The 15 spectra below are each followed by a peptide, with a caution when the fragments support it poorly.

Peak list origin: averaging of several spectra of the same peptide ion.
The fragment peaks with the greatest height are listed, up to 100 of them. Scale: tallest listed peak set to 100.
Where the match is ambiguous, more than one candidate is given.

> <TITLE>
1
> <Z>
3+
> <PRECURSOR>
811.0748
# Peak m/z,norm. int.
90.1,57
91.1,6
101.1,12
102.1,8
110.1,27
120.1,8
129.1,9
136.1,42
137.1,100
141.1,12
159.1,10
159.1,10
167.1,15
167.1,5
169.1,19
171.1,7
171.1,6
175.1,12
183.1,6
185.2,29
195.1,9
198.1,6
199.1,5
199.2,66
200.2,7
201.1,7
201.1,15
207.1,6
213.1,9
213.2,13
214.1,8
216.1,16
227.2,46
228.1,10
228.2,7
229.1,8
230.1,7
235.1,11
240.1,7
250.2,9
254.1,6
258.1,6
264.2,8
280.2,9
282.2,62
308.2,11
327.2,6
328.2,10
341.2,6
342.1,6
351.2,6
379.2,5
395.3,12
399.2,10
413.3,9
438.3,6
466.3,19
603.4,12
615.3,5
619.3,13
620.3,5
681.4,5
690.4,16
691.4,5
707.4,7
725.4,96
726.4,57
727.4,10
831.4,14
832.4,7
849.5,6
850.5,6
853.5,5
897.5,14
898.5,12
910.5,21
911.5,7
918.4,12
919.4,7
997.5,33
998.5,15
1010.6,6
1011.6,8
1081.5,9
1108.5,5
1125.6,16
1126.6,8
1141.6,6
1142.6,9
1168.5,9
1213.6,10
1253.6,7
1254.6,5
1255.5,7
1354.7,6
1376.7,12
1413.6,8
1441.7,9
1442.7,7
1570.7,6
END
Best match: LLVNTGSLAESTQ[Deamidated]QSGYSHAIPR[Deamidated]
Confidence: 30%
Other possibilities: LLVNTGSLAESTQQ[Deamidated]SGYSHAIPR[Deamidated] [20%]; another sequence or form [50%]
These differ only in where the modification sits.
Ions assigned, assuming the first:
H immonium 110.1
Y immonium 136.1
y2(2+) 137.1
y1-NH3 159.1
a2 199.2
b2 227.2
b3-H2O 308.2
y6(2+) 341.2
y6 681.4
b18-H2O(2+) 910.5
b16-NH3 1570.7

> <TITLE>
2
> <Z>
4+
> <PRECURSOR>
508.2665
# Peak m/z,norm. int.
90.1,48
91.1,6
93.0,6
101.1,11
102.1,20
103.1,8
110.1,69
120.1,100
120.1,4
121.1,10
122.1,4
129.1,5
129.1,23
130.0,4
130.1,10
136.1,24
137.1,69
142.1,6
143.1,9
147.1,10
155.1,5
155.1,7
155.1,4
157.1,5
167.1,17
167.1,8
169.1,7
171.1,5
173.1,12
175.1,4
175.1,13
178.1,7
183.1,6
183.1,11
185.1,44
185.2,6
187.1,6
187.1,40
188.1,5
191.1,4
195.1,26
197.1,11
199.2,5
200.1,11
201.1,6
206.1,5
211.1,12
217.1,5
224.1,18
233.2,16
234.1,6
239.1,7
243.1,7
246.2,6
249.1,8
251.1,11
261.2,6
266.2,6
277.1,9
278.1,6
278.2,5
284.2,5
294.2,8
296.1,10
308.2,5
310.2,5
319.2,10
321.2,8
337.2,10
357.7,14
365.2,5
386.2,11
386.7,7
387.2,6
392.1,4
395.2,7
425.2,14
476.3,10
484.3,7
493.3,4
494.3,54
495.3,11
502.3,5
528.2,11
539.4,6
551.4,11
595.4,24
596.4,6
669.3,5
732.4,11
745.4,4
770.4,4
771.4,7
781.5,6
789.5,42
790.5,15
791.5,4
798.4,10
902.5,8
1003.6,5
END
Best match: SK[Deamidated]IFEDN[Deamidated]SLTIGHTPLVR[Deamidated]
Confidence: 90%
Monoisotopic mass: 2029.0368 Da | Bond coverage: 1 of 17 | Protein's organism: Escherichia coli
Ions assigned:
H immonium 110.1
F immonium 120.1
b2-NH3 200.1
b2 217.1

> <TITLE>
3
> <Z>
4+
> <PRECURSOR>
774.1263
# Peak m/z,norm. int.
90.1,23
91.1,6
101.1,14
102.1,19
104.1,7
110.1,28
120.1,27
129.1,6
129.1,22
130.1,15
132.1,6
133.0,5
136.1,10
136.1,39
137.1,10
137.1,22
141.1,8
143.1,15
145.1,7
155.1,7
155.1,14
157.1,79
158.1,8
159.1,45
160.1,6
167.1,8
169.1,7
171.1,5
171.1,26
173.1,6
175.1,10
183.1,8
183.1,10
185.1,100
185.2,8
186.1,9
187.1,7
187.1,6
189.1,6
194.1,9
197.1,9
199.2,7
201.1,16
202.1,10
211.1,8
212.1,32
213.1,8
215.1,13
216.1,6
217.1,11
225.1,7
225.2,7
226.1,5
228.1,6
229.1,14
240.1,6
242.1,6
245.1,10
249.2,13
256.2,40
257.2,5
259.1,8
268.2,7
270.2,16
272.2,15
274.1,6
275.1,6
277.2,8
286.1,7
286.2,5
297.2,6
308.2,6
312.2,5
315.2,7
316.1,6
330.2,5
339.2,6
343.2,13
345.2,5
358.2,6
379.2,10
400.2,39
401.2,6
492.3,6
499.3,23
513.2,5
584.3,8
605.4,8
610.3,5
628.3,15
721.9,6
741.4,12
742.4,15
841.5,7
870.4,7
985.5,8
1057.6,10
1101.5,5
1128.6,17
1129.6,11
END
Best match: LAAITDWTAEN[Deamidated]VHHAIQATADELEVGMGK[Deamidated]
Confidence: 30%
Other possibilities: LAAITDWTAENVHHAIQ[Deamidated]ATADELEVGMGK[Deamidated] [30%]; another sequence or form [40%]
These differ only in where the modification sits.
Ions assigned, assuming the first:
M immonium 104.1
H immonium 110.1
a2 157.1
W immonium 159.1
b2-H2O 167.1
b2 185.1
y4(2+) 197.1
a3 228.1
b3 256.2
y5 492.3

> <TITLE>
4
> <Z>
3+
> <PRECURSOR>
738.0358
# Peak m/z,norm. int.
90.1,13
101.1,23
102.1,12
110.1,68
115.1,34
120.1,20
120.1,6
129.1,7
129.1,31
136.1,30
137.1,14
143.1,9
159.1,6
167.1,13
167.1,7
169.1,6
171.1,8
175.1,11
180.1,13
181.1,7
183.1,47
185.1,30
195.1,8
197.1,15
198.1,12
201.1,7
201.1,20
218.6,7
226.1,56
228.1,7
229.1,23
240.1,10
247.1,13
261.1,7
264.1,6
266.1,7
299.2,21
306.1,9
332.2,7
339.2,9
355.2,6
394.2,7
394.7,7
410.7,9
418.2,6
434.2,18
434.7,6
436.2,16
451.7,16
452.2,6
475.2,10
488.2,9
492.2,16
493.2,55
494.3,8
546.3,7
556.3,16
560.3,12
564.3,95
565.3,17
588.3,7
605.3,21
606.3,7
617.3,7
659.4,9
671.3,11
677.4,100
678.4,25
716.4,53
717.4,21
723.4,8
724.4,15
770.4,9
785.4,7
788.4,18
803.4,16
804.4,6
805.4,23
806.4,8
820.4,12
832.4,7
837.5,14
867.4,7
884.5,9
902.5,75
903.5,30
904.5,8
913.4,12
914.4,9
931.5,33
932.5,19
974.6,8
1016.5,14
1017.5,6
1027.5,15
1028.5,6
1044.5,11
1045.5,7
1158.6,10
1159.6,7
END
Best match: VEYM[Carbamidomethyl]LQSQINPQLAGHGGR[Carbamidomethyl]
Confidence: 60%
Other possibilities: another sequence or form [40%]
Ions assigned:
H immonium 110.1
b2(2+) 115.1
Y immonium 136.1
a2 201.1
b2 229.1
y6(2+) 306.1
y9(2+) 475.2
y7 724.4
b6-H2O 803.4

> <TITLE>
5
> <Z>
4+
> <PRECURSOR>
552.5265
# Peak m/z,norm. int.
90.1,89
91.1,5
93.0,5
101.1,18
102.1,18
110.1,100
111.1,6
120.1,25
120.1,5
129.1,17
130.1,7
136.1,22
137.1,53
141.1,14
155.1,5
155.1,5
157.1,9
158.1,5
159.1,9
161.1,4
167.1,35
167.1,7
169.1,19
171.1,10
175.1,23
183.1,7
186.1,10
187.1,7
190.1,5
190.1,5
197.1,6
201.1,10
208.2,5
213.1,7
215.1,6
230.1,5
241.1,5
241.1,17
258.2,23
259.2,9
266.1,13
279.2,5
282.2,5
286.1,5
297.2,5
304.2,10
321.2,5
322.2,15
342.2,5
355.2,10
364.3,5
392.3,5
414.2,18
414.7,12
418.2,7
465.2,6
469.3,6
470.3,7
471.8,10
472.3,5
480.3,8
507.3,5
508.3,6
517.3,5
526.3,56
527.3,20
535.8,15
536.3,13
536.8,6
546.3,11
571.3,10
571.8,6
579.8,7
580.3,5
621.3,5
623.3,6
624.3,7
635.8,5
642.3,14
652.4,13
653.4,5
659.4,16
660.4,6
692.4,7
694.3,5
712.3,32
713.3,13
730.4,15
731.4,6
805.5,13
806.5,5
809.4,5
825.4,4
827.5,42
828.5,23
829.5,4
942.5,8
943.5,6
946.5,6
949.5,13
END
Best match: K[Deamidated]AAIDN[Deamidated]AIHQAQELANGF[Deamidated]HR
Confidence: 25%
Other possibilities: K[Deamidated]AAIDNAIHQ[Deamidated]AQELANGF[Deamidated]HR [10%]; K[Deamidated]AAIDNAIHQAQELAN[Deamidated]GF[Deamidated]HR [10%]; another sequence or form [55%]
These differ only in where the modification sits.
Ions assigned, assuming the first:
b2(2+) 101.1
H immonium 110.1
y1 175.1
b2-H2O 183.1
b2 201.1
y4 517.3
b15(3+) 526.3

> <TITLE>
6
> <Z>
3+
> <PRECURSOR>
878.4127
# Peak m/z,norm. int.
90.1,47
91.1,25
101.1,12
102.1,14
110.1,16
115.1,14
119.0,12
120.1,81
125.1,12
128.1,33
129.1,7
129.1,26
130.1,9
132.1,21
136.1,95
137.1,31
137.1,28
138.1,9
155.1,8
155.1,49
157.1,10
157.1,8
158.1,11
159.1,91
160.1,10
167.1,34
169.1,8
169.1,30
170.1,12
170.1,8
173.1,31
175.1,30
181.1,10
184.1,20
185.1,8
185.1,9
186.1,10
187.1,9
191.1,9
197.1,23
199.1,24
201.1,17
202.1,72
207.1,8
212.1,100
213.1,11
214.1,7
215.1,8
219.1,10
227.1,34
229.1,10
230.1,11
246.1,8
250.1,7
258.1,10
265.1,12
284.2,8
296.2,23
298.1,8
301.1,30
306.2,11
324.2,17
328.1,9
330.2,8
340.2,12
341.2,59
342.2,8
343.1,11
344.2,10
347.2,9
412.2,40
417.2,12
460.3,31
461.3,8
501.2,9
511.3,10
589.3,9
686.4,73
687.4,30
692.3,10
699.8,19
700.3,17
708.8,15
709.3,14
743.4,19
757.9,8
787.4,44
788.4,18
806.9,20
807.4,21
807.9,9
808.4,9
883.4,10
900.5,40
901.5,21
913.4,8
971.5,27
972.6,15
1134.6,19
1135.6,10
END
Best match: VTPNM[Carbamidomethyl]STWR[Carbamidomethyl]PCD[Carbamidomethyl]QVES[Carbamidomethyl]AVAWK
Confidence: 35%
Other possibilities: VTPNM[Carbamidomethyl]STWR[Carbamidomethyl]PCDQVE[Carbamidomethyl]S[Carbamidomethyl]AVAWK [35%]; VTPNM[Carbamidomethyl]STWR[Carbamidomethyl]PCDQVES[Carbamidomethyl]AVAWK[Carbamidomethyl] [10%]; another sequence or form [20%]
These differ only in where the modification sits.
Ions assigned, assuming the first:
W immonium 159.1
y2(2+) 167.1
a2 173.1
b2 201.1
b3 298.1
b4 412.2

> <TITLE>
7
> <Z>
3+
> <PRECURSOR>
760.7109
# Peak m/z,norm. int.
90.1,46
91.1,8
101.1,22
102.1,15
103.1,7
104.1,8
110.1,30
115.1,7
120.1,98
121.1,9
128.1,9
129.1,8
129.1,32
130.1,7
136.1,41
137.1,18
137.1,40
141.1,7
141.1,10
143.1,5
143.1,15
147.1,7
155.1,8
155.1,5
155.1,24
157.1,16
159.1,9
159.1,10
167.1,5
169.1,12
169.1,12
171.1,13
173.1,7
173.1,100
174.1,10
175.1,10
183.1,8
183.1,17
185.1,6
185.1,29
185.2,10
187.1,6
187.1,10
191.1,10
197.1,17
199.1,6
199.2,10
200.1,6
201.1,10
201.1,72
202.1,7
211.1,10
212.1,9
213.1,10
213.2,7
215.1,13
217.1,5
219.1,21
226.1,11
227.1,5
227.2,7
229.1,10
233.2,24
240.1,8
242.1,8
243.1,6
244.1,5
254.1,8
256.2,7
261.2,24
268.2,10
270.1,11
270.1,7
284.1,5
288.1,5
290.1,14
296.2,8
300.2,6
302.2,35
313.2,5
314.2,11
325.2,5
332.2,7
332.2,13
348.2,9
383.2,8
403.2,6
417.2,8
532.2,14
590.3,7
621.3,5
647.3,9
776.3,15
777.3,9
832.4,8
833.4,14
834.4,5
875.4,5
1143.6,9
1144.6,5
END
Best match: TVLFAALTGSLEN[Deamidated]HPDGFNFK[Deamidated]
Confidence: 45%
Other possibilities: TVLFAALTGSLENHPDGFN[Deamidated]FK[Deamidated] [45%]
These differ only in where the modification sits.
Protein's organism: Escherichia coli
Ions assigned, assuming the first:
H immonium 110.1
F immonium 120.1
a2 173.1
b2-H2O 183.1
b2 201.1
b3-H2O 296.2
b6(2+) 302.2
b3 314.2
b5 532.2

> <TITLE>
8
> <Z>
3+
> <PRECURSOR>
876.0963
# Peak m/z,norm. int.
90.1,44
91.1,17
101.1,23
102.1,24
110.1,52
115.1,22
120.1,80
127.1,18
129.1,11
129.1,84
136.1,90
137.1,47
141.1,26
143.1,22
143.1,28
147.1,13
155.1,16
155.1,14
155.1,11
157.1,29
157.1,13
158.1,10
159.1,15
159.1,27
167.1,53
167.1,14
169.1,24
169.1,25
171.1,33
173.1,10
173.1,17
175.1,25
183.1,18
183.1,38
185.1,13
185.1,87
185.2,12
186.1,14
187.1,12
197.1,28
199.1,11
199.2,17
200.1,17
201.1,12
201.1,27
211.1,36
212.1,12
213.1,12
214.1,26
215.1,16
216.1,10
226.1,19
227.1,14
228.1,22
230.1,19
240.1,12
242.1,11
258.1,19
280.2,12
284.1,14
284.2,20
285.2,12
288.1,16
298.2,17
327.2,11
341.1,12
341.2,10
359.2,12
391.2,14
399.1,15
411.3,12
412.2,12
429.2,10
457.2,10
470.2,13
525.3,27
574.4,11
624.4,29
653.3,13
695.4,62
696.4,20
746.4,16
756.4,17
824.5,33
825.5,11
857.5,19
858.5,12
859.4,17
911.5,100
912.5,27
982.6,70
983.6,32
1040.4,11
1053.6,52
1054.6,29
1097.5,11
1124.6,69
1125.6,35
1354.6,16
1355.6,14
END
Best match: [Carboxymethyl]-GVTPVHFDSANDGVAAASEAVNLLR[Carboxymethyl]
Confidence: 90%
Monoisotopic mass: 2625.2671 Da | Bond coverage: 1 of 24 | Protein's organism: Escherichia coli
Ions assigned:
H immonium 110.1
F immonium 120.1
b2-H2O 197.1
a3 288.1
b3-H2O 298.2
b8 911.5
b8 M+1 912.5

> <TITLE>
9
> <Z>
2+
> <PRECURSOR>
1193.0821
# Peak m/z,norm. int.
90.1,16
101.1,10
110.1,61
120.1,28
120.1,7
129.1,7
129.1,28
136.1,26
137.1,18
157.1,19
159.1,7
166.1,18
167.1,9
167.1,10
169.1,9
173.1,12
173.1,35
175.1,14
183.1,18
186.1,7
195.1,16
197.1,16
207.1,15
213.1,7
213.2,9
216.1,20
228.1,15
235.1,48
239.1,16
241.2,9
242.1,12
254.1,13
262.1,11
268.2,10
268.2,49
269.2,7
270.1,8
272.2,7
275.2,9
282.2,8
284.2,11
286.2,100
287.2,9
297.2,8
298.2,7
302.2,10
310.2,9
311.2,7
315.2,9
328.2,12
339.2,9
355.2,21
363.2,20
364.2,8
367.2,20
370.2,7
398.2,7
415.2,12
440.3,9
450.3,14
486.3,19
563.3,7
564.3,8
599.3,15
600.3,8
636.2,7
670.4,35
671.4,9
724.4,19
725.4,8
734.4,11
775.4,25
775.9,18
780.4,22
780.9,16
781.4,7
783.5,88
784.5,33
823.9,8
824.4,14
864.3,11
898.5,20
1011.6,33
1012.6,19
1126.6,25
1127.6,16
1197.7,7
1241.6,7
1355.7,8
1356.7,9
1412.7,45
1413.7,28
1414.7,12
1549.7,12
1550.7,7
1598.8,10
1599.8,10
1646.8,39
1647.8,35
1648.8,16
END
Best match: IATVTNF[Deamidated]PHGNDDIDIALAETR[Deamidated]
Confidence: 55%
Other possibilities: another sequence or form [45%]
Ions assigned:
H immonium 110.1
a2 157.1
y1-NH3 159.1
b3-H2O 268.2
b3 286.2
b4-H2O 367.2
b5 486.3
a10 1011.6

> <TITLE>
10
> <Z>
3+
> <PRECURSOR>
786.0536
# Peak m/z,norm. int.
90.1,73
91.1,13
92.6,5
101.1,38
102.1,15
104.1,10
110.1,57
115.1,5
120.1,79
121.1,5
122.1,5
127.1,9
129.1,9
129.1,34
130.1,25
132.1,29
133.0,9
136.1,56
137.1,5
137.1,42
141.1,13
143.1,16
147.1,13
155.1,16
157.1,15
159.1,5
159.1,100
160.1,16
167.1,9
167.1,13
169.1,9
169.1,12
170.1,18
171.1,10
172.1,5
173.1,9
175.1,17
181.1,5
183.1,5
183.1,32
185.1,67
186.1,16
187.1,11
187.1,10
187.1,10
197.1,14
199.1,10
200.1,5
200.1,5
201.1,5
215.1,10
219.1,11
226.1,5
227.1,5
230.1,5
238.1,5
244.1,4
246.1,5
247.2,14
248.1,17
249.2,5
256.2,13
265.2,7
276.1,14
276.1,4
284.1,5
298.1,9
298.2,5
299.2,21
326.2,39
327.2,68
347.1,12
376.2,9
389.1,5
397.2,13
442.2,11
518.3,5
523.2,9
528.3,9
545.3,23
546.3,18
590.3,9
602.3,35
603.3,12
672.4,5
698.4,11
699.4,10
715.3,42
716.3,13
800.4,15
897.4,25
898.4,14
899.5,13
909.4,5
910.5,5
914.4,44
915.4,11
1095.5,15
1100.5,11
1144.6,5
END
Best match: [Carbamidomethyl]-QKQGIPLDAGSWQAIC[Carbamidomethyl]D[Carbamidomethyl]AAR[Carbamidomethyl]
Confidence: 65%
Other possibilities: QK[Carbamidomethyl]QGIPLDAGSWQAIC[Carbamidomethyl]D[Carbamidomethyl]AAR[Carbamidomethyl] [10%]; another sequence or form [25%]
These differ only in where the modification sits.
Ions assigned, assuming the first:
W immonium 159.1
y1-NH3 215.1
b3 442.2
y4-H2O 528.3

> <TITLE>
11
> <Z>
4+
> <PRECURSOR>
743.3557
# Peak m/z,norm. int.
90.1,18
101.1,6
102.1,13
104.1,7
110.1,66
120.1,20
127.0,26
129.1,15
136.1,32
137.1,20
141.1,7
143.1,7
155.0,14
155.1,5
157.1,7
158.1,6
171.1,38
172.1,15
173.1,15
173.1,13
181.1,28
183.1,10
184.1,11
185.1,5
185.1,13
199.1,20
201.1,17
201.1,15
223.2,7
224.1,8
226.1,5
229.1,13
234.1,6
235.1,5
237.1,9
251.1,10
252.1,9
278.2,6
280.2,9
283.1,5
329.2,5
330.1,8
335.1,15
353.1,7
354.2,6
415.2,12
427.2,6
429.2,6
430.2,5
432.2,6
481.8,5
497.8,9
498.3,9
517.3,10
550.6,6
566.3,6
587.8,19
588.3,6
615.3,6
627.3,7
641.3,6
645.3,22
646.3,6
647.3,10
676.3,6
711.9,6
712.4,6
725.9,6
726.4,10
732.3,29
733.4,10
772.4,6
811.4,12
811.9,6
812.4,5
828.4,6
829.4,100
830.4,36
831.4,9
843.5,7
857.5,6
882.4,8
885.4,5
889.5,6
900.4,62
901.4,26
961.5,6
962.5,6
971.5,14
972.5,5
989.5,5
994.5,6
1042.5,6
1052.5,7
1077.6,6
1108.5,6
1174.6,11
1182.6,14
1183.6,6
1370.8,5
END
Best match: GNPTVEAEVHLEGGFVGM[Carbamidomethyl]AAAPSGASTGSR[Carbamidomethyl]
Confidence: 20%
Other possibilities: GNPTVEAEVH[Carbamidomethyl]LEGGFVGMAAAPSGASTGSR[Carbamidomethyl] [20%]; GNPTVE[Carbamidomethyl]AEVHLEGGFVGMAAAPSGASTGSR[Carbamidomethyl] [10%]; another sequence or form [50%]
These differ only in where the modification sits.
Ions assigned, assuming the first:
H immonium 110.1
F immonium 120.1
b2-NH3 155.0
b3-H2O 251.1
b4-NH3 353.1

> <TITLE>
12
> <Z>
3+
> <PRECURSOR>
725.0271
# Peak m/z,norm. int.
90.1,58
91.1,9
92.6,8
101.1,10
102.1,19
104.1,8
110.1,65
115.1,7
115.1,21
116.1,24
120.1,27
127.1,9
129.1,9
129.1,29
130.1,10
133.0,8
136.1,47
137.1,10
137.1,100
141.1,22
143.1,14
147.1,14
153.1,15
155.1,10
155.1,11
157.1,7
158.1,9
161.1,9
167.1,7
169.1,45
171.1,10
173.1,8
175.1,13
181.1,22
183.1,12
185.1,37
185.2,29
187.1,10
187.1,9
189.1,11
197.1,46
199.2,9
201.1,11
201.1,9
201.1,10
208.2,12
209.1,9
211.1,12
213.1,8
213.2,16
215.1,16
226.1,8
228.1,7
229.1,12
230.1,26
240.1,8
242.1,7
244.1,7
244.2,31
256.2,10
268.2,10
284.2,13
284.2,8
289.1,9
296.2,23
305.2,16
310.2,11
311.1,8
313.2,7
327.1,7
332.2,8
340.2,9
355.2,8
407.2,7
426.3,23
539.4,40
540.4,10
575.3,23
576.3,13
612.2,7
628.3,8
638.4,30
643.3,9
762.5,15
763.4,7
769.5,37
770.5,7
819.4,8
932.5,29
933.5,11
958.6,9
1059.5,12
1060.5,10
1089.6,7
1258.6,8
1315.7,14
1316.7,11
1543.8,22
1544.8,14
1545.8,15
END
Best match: AAPTPAK[Deamidated]PMGPN[Deamidated]DYMVIGLAR[Deamidated]
Confidence: 90%
Monoisotopic mass: 2172.0595 Da | Bond coverage: 3 of 20 | Protein's organism: Escherichia coli
Ions assigned:
M immonium 104.1
a2 115.1
Y immonium 136.1
b2 143.1
y1-H2O 158.1
y2-H2O 229.1
y2-NH3 230.1
b3 240.1
a4 313.2
b7 638.4

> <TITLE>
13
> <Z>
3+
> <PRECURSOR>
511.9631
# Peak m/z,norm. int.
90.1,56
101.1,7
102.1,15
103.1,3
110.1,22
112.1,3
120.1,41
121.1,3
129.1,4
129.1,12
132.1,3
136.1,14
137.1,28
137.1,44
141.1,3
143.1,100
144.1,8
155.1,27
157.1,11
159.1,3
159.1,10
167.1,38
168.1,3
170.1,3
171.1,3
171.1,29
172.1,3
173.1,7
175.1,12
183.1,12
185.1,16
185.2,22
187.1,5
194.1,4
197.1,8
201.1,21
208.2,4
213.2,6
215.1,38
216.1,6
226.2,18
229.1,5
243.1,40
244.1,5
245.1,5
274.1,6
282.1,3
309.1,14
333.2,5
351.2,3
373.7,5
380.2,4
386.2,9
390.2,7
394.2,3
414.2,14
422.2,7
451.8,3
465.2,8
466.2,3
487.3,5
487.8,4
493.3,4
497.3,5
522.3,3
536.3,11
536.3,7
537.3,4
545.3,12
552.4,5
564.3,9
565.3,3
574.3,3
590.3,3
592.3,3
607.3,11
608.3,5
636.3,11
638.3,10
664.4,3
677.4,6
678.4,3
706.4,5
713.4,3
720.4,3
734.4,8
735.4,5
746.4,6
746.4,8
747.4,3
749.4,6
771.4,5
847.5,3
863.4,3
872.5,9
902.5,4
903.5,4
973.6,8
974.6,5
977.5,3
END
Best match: AVLE[Carbamidomethyl]VAGVH[Carbamidomethyl]NVLAK
Confidence: 20%
Other possibilities: AVLEVAGVH[Carbamidomethyl]NVLAK[Carbamidomethyl] [15%]; AVLE[Carbamidomethyl]VAGVHNVLAK[Carbamidomethyl] [10%]; [Carbamidomethyl]-AVLEVAGVH[Carbamidomethyl]NVLAK [5%]; another sequence or form [50%]
These differ only in where the modification sits.
Ions assigned, assuming the first:
y1-H2O 129.1
a2 143.1
b2 171.1
y2-NH3 201.1

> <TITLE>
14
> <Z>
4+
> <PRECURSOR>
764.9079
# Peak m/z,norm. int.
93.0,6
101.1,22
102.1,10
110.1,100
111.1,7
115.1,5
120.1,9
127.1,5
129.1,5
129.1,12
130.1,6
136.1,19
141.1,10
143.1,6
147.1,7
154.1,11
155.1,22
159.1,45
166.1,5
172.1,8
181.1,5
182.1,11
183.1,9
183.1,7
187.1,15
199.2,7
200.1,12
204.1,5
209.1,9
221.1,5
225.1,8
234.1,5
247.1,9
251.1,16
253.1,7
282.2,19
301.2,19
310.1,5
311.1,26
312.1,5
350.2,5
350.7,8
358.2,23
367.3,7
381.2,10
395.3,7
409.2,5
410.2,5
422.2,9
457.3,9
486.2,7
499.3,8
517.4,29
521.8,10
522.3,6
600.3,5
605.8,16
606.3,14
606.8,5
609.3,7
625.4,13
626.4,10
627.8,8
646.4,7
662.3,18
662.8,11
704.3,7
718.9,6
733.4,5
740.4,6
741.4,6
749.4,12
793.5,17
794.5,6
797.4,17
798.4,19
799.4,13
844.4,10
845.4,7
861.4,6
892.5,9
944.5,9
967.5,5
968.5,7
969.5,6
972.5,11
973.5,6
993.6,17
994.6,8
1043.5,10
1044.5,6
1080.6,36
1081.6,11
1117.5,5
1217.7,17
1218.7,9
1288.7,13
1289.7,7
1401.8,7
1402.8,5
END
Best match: QAQVVM[Carbamidomethyl]HDQAPALIIAH[Carbamidomethyl]STVFEPVR[Carbamidomethyl]K
Confidence: 30%
Other possibilities: QAQVVMH[Carbamidomethyl]DQAPALIIAH[Carbamidomethyl]STVFEPVR[Carbamidomethyl]K [25%]; QAQVVMHD[Carbamidomethyl]QAPALIIAH[Carbamidomethyl]STVFEPVR[Carbamidomethyl]K [15%]; QAQVVM[Carbamidomethyl]HDQAPALIIAHSTVFE[Carbamidomethyl]PVR[Carbamidomethyl]K [5%]; another sequence or form [25%]
These differ only in where the modification sits.
Ions assigned, assuming the first:
a1 101.1
H immonium 110.1
F immonium 120.1
y1-H2O 129.1
y1 147.1
a2 172.1
b2-H2O 182.1
b2 200.1
b3-H2O 310.1
b3-NH3 311.1
b4-H2O 409.2
y12(2+) 749.4

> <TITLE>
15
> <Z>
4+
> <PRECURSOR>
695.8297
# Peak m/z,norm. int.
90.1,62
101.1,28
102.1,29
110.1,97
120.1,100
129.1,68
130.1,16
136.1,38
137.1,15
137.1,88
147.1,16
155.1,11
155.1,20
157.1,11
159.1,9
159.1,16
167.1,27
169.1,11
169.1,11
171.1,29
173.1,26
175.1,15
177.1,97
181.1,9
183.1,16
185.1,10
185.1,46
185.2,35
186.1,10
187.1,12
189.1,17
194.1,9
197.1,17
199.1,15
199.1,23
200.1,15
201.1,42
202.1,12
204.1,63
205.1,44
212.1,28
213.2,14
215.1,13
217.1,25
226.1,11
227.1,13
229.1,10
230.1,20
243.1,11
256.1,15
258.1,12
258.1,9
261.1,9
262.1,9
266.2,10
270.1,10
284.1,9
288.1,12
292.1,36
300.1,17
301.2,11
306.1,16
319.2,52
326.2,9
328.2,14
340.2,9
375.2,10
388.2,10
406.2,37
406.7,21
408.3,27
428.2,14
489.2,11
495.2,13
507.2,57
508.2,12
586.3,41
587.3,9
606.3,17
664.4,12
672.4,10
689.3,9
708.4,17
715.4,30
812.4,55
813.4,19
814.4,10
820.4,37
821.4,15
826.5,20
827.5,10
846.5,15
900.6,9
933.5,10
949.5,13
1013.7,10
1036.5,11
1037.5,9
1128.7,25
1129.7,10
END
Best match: [Carboxymethyl]-NNGSEVQSLDPHK[Carboxymethyl]IEGVPESNISR[Carboxymethyl]
Confidence: 45%
Other possibilities: AFPETFLWGGATAANQVEGAWQEDGK [15%]; another sequence or form [40%]
Another sequence also explains some of the peaks.
Ions assigned, assuming the first:
H immonium 110.1
b1 173.1
y1-H2O 215.1
b2-NH3 270.1

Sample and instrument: The analysed material came from Escherichia coli. The method of fragmentation was HCD. Fragment tolerance: 0.5 m/z.